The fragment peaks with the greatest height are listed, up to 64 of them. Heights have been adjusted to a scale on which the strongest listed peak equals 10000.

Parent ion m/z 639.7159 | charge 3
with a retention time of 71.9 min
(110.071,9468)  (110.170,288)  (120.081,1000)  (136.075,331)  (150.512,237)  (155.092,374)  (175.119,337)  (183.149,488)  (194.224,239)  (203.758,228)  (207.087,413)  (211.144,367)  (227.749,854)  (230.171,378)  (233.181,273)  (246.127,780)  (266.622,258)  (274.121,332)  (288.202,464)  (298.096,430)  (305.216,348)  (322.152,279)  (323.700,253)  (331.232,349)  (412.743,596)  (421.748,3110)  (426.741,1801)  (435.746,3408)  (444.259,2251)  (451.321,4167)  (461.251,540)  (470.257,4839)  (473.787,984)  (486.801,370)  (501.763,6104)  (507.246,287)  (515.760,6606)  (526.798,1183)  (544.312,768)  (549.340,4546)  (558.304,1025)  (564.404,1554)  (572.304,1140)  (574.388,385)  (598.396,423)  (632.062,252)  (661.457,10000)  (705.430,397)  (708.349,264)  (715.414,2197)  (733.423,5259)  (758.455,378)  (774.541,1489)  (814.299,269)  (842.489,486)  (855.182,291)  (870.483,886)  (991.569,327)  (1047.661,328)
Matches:
1) [+304.2071]-MLPSHC[+57.0215]LLPLK[+304.2071] 0.99
Calculated monoisotopic mass: 1916.1237 Da | Mass error: +1.1 ppm | Explained intensity: 65% | Bonds covered: 8 of 10 | From protein: Mediator of RNA polymerase II transcription subunit 13-like (MED13L, Q71F56) | Species: Homo sapiens | Observed mass: 1916.126 Da
Matched peaks: 661.457 = y3, 110.071 = imm H, 515.760 = b6²⁺, 733.423 = b4, 549.340 = b2, 451.321 = y1, 435.746 = b5²⁺, 715.414 = b4-H2O, 426.741 = b5-H2O²⁺, 564.404 = y2, 774.541 = y4, 572.304 = b7²⁺, 870.483 = b5, 246.127 = internal-C[+57.0215]L-CO, 183.149 = internal-LP-CO, 842.489 = a5, 298.096 = internal-HC[+57.0215], 705.430 = a4, 211.144 = internal-LP, 331.232 = y3²⁺, 305.216 = whole tag, 274.121 = internal-C[+57.0215]L, 1047.661 = y6, 322.152 = internal-PSH, 708.349 = internal-PSHC[+57.0215]LL

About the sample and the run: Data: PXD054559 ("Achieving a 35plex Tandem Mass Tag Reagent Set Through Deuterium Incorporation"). Sample organism: Homo sapiens. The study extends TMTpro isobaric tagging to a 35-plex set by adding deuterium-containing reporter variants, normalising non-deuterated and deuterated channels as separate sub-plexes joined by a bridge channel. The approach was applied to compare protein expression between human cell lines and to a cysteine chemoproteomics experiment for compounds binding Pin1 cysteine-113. Conditions of this sample: material: cells. Enzymatic digestion was performed using trypsin. The peptide ions were fragmented by HCD.